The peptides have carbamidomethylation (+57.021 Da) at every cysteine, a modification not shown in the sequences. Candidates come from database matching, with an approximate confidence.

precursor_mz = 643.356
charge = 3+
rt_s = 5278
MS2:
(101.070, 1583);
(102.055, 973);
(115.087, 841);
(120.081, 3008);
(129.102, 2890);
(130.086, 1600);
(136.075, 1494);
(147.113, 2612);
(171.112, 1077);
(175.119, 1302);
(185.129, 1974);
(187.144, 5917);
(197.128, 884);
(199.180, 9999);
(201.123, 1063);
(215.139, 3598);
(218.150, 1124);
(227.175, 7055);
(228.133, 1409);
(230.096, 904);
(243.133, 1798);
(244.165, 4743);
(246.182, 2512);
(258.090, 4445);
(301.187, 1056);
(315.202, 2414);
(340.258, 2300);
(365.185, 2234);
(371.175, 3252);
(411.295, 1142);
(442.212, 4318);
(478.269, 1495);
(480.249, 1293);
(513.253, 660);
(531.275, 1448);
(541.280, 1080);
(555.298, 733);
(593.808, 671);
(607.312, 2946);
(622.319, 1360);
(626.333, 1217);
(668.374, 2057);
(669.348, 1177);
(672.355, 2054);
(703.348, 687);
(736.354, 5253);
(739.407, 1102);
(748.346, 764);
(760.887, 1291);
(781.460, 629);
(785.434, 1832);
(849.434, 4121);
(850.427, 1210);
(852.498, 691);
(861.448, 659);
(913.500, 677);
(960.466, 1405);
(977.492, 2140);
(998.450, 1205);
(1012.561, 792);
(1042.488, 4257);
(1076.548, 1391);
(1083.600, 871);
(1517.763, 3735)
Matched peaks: 147.11 -> y1, 218.15 -> y2, 365.19 -> y3, 478.27 -> y4, 607.31 -> y5, 736.35 -> y6, 849.43 -> y7, 977.49 -> y8, 1076.55 -> y9, 1517.76 -> y13, 227.18 -> b2, 340.26 -> b3, 411.30 -> b4, 668.37 -> b6, 781.46 -> b7, 852.50 -> b8, 129.10 -> y1-18, 130.09 -> y1-17, 201.12 -> y2-17, 301.19 -> y3-64, 672.36 -> y6-64, 785.43 -> y7-64, 913.50 -> y8-64, 960.47 -> y8-17, 480.25 -> y8-18(2+), 1012.56 -> y9-64, 1083.60 -> y10-64, 199.18 -> a2, 171.11 -> internal AV, 185.13 -> internal IA, 215.14 -> internal LE-28, 228.13 -> internal VQ, 230.10 -> internal PC-28, 243.13 -> internal LE, 258.09 -> internal PC, 371.18 -> internal PCL, 442.21 -> internal IAPC, 541.28 -> internal PCLAV, 101.07 -> immonium Q, 102.06 -> immonium E
Top hit: LIIAPCLAVQLEEIM[Oxidation]AK (very strong, 99%)
Modifications: oxidation on M15; Monoisotopic mass: 1927.0522 Da; Matched intensity: 69%; Bond coverage: 14 of 16; Observed mass: 1927.046 Da

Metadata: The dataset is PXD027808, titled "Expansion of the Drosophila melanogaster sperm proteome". Source species: Drosophila melanogaster. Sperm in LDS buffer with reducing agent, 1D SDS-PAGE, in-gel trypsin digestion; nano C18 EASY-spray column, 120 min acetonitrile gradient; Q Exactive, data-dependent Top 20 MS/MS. Recorded for this sample: strain: w1118; material: sperm from seminal vesicles; time: 7 days old; medium: cornmeal medium. The digestion used trypsin. Measured on Q Exactive.